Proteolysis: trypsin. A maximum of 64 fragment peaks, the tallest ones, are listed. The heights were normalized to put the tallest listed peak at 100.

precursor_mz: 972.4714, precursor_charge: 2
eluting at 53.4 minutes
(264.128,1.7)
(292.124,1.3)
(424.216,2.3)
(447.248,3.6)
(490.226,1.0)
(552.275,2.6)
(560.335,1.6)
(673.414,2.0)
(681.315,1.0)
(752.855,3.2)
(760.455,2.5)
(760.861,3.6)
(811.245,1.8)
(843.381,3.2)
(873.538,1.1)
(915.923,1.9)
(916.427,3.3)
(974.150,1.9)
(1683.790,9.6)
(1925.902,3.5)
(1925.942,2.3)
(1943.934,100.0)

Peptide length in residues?
It contains 16 residues.

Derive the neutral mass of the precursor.
That works out to 1942.928 Da: (m/z − 1.00728) × 2.

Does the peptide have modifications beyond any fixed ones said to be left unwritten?
Yes, the peptide bears carbamidomethylation on C7 and deamidation on N8.

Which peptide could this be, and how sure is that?
IFYQEDC(cam)N(deam)LSLLDGKK (95%)

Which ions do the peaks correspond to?
b3+ 424.216
y4+ 447.248
b4+ 552.275
y5+ 560.335
y6+ 673.414
b5+ 681.315
y7+ 760.455
y13++ 760.861
y8+ 873.538
y15++ 915.923
y15++ isotope 916.427
y14+ 1683.790

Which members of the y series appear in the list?
y4, y5, y6, y7, y8, y13, y14 and y15.

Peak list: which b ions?
b3, b4 and b5.

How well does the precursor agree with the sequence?
The theoretical m/z is 972.4746, which gives an error of -3.3 ppm.

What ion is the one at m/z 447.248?
The annotation at m/z 447.248 is y4+, which stands for the last 4 residues (DGKK), charge 1+.